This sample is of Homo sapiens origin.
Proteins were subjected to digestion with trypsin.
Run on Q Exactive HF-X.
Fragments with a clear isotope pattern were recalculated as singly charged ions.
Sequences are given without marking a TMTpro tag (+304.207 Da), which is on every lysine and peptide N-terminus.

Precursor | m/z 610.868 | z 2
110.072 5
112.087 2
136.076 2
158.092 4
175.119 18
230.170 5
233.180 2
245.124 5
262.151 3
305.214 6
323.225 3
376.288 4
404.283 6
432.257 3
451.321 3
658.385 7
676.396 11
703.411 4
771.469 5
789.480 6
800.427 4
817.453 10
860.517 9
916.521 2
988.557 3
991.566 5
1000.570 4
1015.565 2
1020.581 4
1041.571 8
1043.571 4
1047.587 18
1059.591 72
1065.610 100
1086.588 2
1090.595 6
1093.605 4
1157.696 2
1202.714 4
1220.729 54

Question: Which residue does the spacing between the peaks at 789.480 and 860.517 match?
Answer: Subtraction gives 71.037, which matches the residue mass of alanine (A) (71.037).

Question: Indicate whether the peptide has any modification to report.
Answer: Negative.

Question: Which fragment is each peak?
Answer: {"175.119": "y1", "262.151": "y2", "432.257": "y4", "703.411": "y7", "817.453": "y8", "404.283": "b1", "676.396": "b4", "789.480": "b5", "860.517": "b6", "158.092": "y1-17", "245.124": "y2-17", "800.427": "y8-17", "658.385": "b4-18", "771.469": "b5-18", "376.288": "a1", "1220.729": "precursor", "112.087": "immonium R-17", "305.214": "tag ion"}

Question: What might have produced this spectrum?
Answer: VNGTLAVSR
How sure: 99%

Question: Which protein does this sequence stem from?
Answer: Protein phosphatase 1F (PPM1F, P49593), residues 318 to 326.

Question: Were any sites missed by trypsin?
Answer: No.

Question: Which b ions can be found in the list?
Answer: b1, b4, b5 and b6.

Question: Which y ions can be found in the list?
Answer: y1, y2, y4, y7 and y8.